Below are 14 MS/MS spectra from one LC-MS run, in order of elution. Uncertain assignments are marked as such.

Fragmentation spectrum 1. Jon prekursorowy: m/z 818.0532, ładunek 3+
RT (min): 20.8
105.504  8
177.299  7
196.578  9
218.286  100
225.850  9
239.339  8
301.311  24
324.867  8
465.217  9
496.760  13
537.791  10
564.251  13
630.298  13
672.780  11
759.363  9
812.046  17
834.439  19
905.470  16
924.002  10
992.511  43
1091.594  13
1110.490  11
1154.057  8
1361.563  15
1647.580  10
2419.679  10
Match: RCQEIQNGSESEVSASQRTQSK
Probability: 0.90
Explained peaks: y7 834.439 | y8 905.470 | y9 992.511 | y9++ 496.760 | y10 1091.594 | b5 630.298 | b8++ 465.217 | b12 1361.563 | y10-NH3++ 537.791 | b10-H2O++ 564.251 | b12-NH3++ 672.780 | parent-H2O+++ 812.046

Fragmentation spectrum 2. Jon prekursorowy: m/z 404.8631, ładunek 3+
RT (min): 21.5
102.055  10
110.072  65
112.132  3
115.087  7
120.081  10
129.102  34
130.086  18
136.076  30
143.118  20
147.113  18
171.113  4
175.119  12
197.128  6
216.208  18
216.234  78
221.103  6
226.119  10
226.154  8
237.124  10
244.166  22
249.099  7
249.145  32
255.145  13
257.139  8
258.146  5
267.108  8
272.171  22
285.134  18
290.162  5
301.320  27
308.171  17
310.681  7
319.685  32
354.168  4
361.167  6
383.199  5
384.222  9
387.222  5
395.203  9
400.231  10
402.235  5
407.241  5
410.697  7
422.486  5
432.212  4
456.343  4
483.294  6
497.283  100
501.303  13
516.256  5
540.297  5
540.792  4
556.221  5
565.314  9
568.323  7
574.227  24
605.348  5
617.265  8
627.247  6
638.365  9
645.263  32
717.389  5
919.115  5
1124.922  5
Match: HFSSDAAPQPR
Probability: 0.99
Explained peaks: y1 175.119 | y2 272.171 | y3 400.231 | y4 497.283 | y4++ 249.145 | y5 568.323 | b2 285.134 | b5 574.227 | b6 645.263 | y2-NH3 255.145 | b5-H2O 556.221 | b6-H2O 627.247 | a2 257.139 | a6 617.265 | immonium H 110.072 | immonium F 120.081

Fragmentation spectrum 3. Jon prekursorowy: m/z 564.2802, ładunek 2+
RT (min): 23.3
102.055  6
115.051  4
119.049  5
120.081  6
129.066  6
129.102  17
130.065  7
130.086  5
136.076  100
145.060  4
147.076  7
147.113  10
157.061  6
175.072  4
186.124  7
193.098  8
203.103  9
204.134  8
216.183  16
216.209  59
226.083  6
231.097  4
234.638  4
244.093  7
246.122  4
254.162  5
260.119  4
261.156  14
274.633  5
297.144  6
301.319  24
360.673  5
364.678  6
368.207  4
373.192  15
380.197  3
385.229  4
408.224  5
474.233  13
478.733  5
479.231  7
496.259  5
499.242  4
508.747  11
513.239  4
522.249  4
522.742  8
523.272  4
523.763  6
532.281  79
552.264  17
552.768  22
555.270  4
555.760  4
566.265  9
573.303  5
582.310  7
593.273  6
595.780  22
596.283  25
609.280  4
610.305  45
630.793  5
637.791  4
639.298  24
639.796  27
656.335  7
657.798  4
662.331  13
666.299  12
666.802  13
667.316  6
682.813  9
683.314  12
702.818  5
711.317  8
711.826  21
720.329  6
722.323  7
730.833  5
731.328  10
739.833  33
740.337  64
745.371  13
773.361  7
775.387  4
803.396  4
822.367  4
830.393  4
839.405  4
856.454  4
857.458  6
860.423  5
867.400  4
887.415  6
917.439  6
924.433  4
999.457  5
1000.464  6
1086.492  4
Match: RTTDVM[Oxidation]FGGK
Probability: 0.90
Explained peaks: y1 147.113 | y2 204.134 | y3 261.156 | y4 408.224 | y5 555.270 | b4 474.233 | b5 573.303 | b6 720.329 | b6++ 360.673 | b7 867.400 | b8 924.433 | y1-H2O 129.102 | y1-NH3 130.086 | y2-H2O 186.124 | b6-CH4SO 656.335 | b8-CH4SO 860.423 | a7 839.405 | parent-CH4SO++ 532.281 | parent-NH3++ 555.760 | immonium F 120.081

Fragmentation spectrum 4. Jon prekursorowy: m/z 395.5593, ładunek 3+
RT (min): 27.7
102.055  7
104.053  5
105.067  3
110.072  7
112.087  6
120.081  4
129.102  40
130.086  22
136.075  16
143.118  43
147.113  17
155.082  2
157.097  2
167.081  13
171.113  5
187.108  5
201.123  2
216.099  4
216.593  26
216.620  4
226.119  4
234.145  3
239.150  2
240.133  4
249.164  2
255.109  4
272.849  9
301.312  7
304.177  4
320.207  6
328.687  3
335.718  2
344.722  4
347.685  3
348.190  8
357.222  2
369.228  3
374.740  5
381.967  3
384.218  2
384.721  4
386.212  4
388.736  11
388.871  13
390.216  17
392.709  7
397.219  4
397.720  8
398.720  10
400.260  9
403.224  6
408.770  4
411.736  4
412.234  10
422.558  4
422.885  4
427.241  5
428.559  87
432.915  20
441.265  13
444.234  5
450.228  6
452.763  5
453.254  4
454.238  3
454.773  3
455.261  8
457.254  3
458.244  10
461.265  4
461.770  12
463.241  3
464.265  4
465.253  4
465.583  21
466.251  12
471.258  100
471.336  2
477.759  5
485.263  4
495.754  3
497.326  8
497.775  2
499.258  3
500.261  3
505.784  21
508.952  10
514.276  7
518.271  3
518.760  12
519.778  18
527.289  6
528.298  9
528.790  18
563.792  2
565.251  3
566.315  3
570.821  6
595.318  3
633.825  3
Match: KM[Oxidation]QVNAKPPR
Probability: 0.80
Close rivals: anything else, 0.20
Explained peaks: y3 369.228 | y4 497.326 | y4++ 249.164 | y8++ 455.261 | y9++ 528.790 | b8++ 457.254 | b9++ 505.784 | b4-H2O 485.263 | immonium M 104.053 | immonium R-NH3 112.087

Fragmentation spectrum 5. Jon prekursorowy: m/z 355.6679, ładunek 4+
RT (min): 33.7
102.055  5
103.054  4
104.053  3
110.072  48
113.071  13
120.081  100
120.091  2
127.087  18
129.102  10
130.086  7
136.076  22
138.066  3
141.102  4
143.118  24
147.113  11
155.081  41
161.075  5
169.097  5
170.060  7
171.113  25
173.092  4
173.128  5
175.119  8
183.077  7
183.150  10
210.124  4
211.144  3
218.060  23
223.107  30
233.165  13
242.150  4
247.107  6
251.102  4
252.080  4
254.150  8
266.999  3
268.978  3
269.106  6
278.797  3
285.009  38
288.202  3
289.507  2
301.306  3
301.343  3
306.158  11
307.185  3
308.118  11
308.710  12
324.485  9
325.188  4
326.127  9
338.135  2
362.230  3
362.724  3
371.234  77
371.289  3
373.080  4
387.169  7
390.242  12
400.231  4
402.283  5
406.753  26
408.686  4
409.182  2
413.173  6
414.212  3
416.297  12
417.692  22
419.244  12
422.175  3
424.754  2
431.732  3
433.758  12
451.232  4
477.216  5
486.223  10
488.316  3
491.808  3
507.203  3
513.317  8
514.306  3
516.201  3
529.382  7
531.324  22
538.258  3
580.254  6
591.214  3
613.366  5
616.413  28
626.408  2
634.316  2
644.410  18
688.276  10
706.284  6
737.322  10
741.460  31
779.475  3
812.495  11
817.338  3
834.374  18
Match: FLGMHPCERSDK
Probability: 0.99
Explained peaks: y1 147.113 | y4+++ 169.097 | y5 634.316 | y6 737.322 | y7 834.374 | y7++ 417.692 | y7+++ 278.797 | y8++ 486.223 | y8+++ 324.485 | y10++ 580.254 | y10+++ 387.169 | y1-H2O 129.102 | y1-NH3 130.086 | y7-NH3 817.338 | y7-H2O++ 408.686 | y7-NH3++ 409.182 | y8-H2O++ 477.216 | a2 233.165 | internal-GMH 326.127 | internal-PCERSD 688.276 | immonium E 102.055 | immonium M 104.053 | immonium H 110.072 | immonium F 120.081
Probable second peptide in the scan: EASYSLIRK, charge 3, m/z 356.20; its peaks: y3 416.297 | y4 529.382 | y5 616.413 | y6 779.475

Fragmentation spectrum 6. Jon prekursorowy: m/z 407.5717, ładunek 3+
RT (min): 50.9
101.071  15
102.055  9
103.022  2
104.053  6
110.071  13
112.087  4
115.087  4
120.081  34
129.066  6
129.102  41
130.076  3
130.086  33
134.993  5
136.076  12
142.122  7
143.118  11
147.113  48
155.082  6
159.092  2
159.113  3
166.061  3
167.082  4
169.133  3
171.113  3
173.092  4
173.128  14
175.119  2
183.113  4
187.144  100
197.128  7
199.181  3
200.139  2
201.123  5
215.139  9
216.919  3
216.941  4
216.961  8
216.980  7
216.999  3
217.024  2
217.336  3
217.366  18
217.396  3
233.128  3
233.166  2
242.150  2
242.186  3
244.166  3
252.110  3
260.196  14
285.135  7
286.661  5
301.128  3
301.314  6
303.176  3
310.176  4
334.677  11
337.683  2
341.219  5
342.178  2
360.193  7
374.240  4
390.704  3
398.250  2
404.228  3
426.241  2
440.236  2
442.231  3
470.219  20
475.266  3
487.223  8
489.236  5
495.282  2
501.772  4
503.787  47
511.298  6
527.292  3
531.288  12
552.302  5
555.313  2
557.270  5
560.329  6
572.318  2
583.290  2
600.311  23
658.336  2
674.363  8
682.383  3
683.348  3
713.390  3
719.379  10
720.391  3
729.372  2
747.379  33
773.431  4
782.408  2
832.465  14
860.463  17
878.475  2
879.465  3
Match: TIGGRSEIFLK
Probability: 0.95
Explained peaks: y1 147.113 | y2 260.196 | y9++ 503.787 | y10++ 560.329 | b2 215.139 | b6 572.318 | b6++ 286.661 | y1-H2O 129.102 | y1-NH3 130.086 | y2-H2O 242.186 | b2-H2O 197.128 | b7-H2O 683.348 | b7-H2O++ 342.178 | a2 187.144 | a3 244.166 | immonium E 102.055 | immonium R-NH3 112.087 | immonium F 120.081
Probable second peptide in the scan: EAMRIGAEVYHNLK, charge 4, m/z 408.46; its peaks: y3 374.240 | y4 511.298 | b6 658.336 | y5 674.363 | b7 729.372 | y6 773.431

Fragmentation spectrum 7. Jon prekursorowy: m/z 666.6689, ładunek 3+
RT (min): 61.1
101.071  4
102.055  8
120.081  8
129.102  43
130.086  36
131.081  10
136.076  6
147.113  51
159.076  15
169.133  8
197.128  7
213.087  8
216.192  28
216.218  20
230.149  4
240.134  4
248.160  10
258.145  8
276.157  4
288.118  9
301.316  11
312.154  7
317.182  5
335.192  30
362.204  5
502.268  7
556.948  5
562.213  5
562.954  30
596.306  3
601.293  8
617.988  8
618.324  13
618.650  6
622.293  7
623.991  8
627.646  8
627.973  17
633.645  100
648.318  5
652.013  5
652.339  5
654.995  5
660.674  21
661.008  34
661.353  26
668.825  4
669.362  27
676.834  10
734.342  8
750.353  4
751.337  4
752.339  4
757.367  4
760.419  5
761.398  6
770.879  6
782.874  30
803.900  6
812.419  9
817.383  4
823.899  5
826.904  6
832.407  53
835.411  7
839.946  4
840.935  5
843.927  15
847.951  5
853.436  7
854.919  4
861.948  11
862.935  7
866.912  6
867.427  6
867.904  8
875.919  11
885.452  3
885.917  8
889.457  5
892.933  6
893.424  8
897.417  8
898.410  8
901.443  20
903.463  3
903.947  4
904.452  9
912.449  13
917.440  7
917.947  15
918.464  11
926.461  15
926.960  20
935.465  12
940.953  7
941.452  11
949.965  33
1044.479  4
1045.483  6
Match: VPDFSDYRRAEVLDSTK
Probability: 0.99
Explained peaks: y1 147.113 | y2 248.160 | y3 335.192 | y11++ 669.362 | y14++ 843.927 | y14+++ 562.954 | y15++ 901.443 | y15+++ 601.293 | y16++ 949.965 | y16+++ 633.645 | b2 197.128 | b3 312.154 | b14++ 832.407 | b15++ 875.919 | y1-H2O 129.102 | y1-NH3 130.086 | y2-H2O 230.149 | y3-H2O 317.182 | y14-NH3++ 835.411 | y15-NH3++ 892.933 | y16-H2O++ 940.953 | y16-NH3++ 941.452 | b14-NH3++ 823.899 | b15-H2O++ 866.912 | b16-H2O++ 917.440 | a2 169.133 | internal-PDFSD 562.213 | immonium E 102.055 | immonium F 120.081 | immonium Y 136.076

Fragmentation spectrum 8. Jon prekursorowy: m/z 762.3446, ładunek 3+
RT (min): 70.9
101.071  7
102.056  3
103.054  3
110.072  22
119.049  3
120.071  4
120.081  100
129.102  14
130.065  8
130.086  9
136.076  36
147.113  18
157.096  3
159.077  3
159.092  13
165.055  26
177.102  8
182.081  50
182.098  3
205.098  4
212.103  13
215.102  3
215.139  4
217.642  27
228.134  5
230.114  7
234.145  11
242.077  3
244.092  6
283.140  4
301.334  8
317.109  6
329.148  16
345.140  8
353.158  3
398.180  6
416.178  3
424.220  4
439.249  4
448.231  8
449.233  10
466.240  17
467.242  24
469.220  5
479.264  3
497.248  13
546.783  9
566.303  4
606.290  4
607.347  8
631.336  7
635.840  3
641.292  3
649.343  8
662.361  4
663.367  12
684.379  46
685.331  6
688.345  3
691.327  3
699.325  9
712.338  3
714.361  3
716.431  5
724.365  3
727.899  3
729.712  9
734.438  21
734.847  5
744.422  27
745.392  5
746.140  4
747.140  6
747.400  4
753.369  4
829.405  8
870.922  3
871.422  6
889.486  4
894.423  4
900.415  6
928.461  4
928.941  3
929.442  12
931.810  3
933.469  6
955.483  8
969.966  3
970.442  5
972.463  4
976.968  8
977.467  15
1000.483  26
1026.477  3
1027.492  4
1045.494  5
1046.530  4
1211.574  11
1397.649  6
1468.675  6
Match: LNQNSRSEAPNWATQDSGFY
Probability: 0.90
Explained peaks: y1 182.081 | y2 329.148 | b2 228.134 | b8 929.442 | b9 1000.483 | b11 1211.574 | b11++ 606.290 | b12 1397.649 | b12++ 699.325 | b13 1468.675 | b13++ 734.847 | b18-NH3++ 970.442 | internal-APN 283.140 | internal-TQD 345.140 | internal-PNW 398.180 | internal-ATQD 416.178 | internal-APNW 469.220 | immonium Q 101.071 | immonium E 102.056 | immonium F 120.081 | immonium Y 136.076 | immonium W 159.092

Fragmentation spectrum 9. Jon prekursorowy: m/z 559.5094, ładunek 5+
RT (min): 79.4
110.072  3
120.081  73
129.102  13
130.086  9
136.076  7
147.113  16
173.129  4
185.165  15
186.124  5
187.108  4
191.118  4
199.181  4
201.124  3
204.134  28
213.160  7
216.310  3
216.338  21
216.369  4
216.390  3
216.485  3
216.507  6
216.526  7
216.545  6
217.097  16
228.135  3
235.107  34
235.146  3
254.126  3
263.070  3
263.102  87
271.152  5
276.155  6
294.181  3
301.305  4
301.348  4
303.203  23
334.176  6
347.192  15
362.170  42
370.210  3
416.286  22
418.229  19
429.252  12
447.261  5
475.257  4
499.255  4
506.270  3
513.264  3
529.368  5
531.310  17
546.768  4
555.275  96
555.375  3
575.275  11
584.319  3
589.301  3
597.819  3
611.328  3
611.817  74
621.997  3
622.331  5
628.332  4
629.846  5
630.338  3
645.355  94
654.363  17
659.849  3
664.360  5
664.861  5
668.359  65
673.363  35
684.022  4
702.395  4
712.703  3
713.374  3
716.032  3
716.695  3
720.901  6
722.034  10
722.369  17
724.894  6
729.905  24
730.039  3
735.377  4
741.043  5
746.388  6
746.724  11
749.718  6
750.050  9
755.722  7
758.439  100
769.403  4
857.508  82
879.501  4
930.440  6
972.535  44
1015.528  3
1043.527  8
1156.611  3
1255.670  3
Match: NRPGPQTRSDLLLSGRDWNTLIVGK
Probability: 0.99
Explained peaks: y1 147.113 | y2 204.134 | y3 303.203 | y4 416.286 | y5 529.368 | y11++ 629.846 | y12++ 673.363 | y13++ 729.905 | b2 271.152 | b10++ 555.275 | b11++ 611.817 | b12++ 668.359 | b13++ 724.894 | b17+++ 621.997 | b18+++ 684.022 | b19+++ 722.034 | b20+++ 755.722 | y1-H2O 129.102 | y1-NH3 130.086 | y2-H2O 186.124 | y2-NH3 187.108 | y12-H2O++ 664.360 | y13-H2O++ 720.901 | b2-NH3 254.126 | b10-NH3++ 546.768 | b12-NH3++ 659.849 | b17+++ isotope 622.331 | y12-H2O++ isotope 664.861 | b19+++ isotope 722.369

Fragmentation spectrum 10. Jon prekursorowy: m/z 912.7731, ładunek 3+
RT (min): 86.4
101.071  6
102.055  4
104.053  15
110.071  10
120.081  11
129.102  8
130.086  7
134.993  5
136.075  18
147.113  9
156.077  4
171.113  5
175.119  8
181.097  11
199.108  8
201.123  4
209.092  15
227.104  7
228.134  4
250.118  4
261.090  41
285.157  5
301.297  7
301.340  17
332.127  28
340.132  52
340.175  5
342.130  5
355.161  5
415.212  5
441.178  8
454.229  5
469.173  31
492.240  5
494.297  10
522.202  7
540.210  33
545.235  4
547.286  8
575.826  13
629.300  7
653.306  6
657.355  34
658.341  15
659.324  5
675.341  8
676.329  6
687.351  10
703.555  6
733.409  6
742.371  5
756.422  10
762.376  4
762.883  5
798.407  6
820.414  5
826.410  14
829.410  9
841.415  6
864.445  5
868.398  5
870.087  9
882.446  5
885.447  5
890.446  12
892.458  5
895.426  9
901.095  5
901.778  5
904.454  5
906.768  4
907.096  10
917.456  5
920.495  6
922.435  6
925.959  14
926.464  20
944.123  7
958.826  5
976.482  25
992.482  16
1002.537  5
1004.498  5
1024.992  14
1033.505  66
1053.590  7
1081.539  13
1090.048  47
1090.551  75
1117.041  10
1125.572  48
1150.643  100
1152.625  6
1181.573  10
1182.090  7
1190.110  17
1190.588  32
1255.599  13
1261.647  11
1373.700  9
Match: EPMEALNTAQGARDFIYSLHSTER
Probability: 0.99
Explained peaks: y1 175.119 | y4 492.240 | y5 629.300 | y6 742.371 | y7 829.410 | y7++ 415.212 | y8 992.482 | y12++ 762.376 | y14++ 826.410 | y15++ 890.446 | y16++ 925.959 | y17++ 976.482 | y18++ 1033.505 | y19++ 1090.048 | y20++ 1125.572 | y21++ 1190.110 | y22++ 1255.599 | b2 227.104 | y11-H2O++ 675.341 | y16-NH3++ 917.456 | y18-NH3++ 1024.992 | y19-NH3++ 1081.539 | y20-NH3++ 1117.041 | y21-NH3++ 1181.573 | b2-H2O 209.092 | b3-H2O 340.132 | b4-H2O 469.173 | b5-H2O 540.210 | b6-H2O 653.306 | b8-H2O 868.398 | b13-H2O++ 676.329 | a1 102.055 | a2 199.108 | parent-H2O+++ 906.768 | parent-NH3+++ 907.096 | internal-SL 201.123 | internal-LN 228.134 | internal-ME 261.090 | internal-MEA 332.127 | immonium Q 101.071 | immonium M 104.053 | immonium H 110.071 | immonium F 120.081 | immonium Y 136.075 | y12++ isotope 762.883 | y16++ isotope 926.464 | y19++ isotope 1090.551

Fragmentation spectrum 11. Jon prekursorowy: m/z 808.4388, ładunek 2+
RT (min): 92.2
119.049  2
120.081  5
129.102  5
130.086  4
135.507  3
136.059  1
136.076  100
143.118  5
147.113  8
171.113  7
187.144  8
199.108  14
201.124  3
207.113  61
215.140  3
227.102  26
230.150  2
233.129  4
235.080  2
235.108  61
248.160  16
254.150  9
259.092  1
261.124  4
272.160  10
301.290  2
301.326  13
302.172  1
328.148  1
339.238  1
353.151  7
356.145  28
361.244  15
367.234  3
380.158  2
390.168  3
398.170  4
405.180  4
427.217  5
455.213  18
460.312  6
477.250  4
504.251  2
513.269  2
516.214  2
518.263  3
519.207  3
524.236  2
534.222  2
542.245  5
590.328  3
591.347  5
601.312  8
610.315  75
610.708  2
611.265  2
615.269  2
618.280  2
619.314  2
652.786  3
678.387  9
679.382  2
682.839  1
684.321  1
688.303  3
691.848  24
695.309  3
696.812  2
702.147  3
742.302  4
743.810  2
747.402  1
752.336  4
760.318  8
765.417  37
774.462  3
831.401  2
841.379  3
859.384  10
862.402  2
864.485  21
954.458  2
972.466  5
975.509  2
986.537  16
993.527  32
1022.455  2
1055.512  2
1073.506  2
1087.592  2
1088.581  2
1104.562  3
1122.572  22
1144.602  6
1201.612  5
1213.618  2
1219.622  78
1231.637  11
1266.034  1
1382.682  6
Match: AVTISGTPDAIIQCVK
Probability: 0.90
Explained peaks: y1 147.113 | y4 477.250 | y5 590.328 | y7 774.462 | y9 986.537 | y10 1087.592 | y11 1144.602 | y12 1231.637 | b2 171.113 | b3 272.160 | y1-H2O 129.102 | y1-NH3 130.086 | y12-H2O 1213.618 | b3-H2O 254.150 | b4-H2O 367.234 | a2 143.118
Probable second peptide in the scan: SFYPEEVSSMVLTK, charge 2, m/z 808.89; its peaks: b2 235.108 | y2 248.160 | y3 361.244 | b3 398.170 | y4 460.312 | y6 678.387 | y7 765.417 | y8 864.485 | y9 993.527 | y10 1122.572 | y11 1219.622 | y12 1382.682

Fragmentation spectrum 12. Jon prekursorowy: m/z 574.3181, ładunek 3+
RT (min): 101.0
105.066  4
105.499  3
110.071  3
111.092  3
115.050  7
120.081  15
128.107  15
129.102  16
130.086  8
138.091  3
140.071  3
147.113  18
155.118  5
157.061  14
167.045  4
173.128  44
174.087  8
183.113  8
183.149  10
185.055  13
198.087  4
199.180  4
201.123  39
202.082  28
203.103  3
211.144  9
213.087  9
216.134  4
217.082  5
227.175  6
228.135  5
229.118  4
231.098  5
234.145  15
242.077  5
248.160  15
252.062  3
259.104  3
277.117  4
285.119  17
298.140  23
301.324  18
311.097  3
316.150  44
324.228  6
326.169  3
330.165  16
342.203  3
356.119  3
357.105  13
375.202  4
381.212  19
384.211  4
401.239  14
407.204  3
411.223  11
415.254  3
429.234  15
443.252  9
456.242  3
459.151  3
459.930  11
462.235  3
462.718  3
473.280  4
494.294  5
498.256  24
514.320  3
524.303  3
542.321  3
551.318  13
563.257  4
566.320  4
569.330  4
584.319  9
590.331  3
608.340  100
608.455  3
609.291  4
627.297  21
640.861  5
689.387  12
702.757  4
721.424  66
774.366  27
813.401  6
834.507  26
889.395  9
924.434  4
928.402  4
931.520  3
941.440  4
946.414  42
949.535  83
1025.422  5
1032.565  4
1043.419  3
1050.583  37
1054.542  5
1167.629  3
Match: ETLPLLLQHLCQANK
Probability: 0.90
Explained peaks: y1 147.113 | y5 563.257 | y7 813.401 | y7++ 407.204 | y9 1054.542 | y10 1167.629 | y10++ 584.319 | y11++ 640.861 | y12++ 689.387 | y12+++ 459.930 | b2 231.098 | y1-H2O 129.102 | y1-NH3 130.086 | y6-NH3++ 330.165 | y8-NH3 924.434 | y8-NH3++ 462.718 | b2-H2O 213.087 | b3-H2O 326.169 | a2 203.103 | immonium H 110.071

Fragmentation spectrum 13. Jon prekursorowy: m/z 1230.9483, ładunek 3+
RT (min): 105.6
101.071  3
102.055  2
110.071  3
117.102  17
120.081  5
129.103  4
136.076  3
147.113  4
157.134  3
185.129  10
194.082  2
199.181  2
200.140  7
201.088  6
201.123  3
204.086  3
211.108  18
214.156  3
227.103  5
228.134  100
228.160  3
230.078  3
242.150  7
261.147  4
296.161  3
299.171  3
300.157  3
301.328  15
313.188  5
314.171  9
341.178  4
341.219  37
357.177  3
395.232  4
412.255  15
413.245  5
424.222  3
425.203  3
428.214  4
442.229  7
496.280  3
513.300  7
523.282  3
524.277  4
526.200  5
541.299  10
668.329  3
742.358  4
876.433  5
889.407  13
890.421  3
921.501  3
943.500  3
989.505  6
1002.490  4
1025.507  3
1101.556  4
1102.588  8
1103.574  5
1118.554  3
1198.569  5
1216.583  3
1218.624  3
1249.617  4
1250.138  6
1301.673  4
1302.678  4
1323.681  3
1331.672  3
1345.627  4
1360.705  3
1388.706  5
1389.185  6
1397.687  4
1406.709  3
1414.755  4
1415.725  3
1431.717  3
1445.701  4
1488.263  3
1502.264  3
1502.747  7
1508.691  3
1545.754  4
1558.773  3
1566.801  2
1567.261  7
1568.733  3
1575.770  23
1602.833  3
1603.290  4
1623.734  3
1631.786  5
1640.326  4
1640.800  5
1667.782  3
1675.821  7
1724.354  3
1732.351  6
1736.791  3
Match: VQLAEPELEQAAHLIQALNNYEDVIHVYDNIE
Probability: 0.90
Explained peaks: y2 261.147 | y7 889.407 | y8 1002.490 | y9 1101.556 | y10 1216.583 | y11 1345.627 | y12 1508.691 | y14 1736.791 | y27++ 1575.770 | y29++ 1675.821 | y30++ 1732.351 | b2 228.134 | b3 341.219 | b4 412.255 | b5 541.299 | b17++ 921.501 | y3-H2O 357.177 | y10-H2O 1198.569 | y24-NH3++ 1397.687 | y27-NH3++ 1567.261 | y28-NH3++ 1631.786 | b2-NH3 211.108 | b4-NH3 395.232 | b5-H2O 523.282 | b5-NH3 524.277 | a2 200.140 | a5 513.300 | internal-LA-CO 157.134 | internal-LA 185.129 | internal-AE 201.088 | internal-QL-CO 214.156 | internal-EP 227.103 | internal-DN 230.078 | internal-QL 242.150 | internal-LAE-H2O 296.161 | internal-ALN 299.171 | internal-QLA 313.188 | internal-LAE 314.171 | internal-QLAE 442.229 | internal-PELEQA 668.329 | immonium Q 101.071 | immonium E 102.055 | immonium H 110.071 | immonium Y 136.076

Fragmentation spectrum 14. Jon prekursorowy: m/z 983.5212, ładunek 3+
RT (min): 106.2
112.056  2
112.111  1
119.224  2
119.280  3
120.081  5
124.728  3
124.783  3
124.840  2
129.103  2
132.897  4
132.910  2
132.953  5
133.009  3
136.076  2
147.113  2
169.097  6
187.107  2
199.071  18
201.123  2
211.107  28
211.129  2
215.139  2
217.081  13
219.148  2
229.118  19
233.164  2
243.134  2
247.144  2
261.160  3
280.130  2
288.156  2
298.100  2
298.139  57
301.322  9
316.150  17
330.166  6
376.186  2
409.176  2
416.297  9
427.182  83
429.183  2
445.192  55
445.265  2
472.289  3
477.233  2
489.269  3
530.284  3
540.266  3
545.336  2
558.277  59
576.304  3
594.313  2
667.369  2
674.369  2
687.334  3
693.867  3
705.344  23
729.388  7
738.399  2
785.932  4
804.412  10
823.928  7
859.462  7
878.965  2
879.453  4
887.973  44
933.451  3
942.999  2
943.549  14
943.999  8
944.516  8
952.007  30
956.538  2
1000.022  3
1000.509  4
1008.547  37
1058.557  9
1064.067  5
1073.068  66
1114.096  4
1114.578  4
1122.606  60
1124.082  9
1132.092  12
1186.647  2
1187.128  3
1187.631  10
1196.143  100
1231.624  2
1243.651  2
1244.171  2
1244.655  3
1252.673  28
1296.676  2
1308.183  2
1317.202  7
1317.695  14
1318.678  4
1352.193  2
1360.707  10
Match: [Acetyl]-SVSEIFVELQGFLAAEQDIREEIRK
Probability: 0.99
Explained peaks: y1 147.113 | y3 416.297 | y4 545.336 | y7++ 472.289 | y9 1186.647 | y11++ 693.867 | y12++ 729.388 | y13++ 785.932 | y14++ 859.462 | y15++ 887.973 | y16++ 952.007 | y17++ 1008.547 | y18++ 1073.068 | y19++ 1122.606 | y20++ 1196.143 | y21++ 1252.673 | y22++ 1317.202 | y23++ 1360.707 | b2 229.118 | b3 316.150 | b4 445.192 | b5 558.277 | b6 705.344 | b7 804.412 | b8 933.451 | b11 1231.624 | y1-H2O 129.103 | y15-H2O++ 878.965 | y15-NH3++ 879.453 | y16-H2O++ 942.999 | y17-NH3++ 1000.022 | y18-H2O++ 1064.067 | y19-NH3++ 1114.096 | y20-H2O++ 1187.128 | y20-NH3++ 1187.631 | y21-NH3++ 1244.171 | y22-H2O++ 1308.183 | y23-NH3++ 1352.193 | b2-H2O 211.107 | b3-H2O 298.139 | b4-H2O 427.182 | b5-H2O 540.266 | b6-H2O 687.334 | a2 201.123 | a3 288.156 | a5 530.284 | internal-VS-H2O 169.097 | internal-VS 187.107 | internal-SE-H2O 199.071 | internal-EI-CO 215.139 | internal-SE 217.081 | internal-FV-CO 219.148 | internal-IF-CO 233.164 | internal-EI 243.134 | internal-FV 247.144 | internal-IF 261.160 | internal-SEI 330.166 | internal-FVE 376.186 | internal-SEIF 477.233 | internal-EIFV 489.269 | immonium F 120.081 | y22++ isotope 1317.695

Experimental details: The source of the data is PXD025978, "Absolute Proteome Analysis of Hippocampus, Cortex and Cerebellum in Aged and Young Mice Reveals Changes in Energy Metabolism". Sample organism: Mus musculus. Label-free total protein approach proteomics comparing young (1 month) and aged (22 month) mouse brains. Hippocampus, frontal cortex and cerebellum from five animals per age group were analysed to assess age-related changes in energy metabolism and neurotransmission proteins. Experimental condition: strain: C57BL/10J; extract: SDS lysate, MED FASP LysC and trypsin digest. The proteins had been digested by trypsin. The fragmentation method was HCD, and the measurements were made on Q Exactive HF.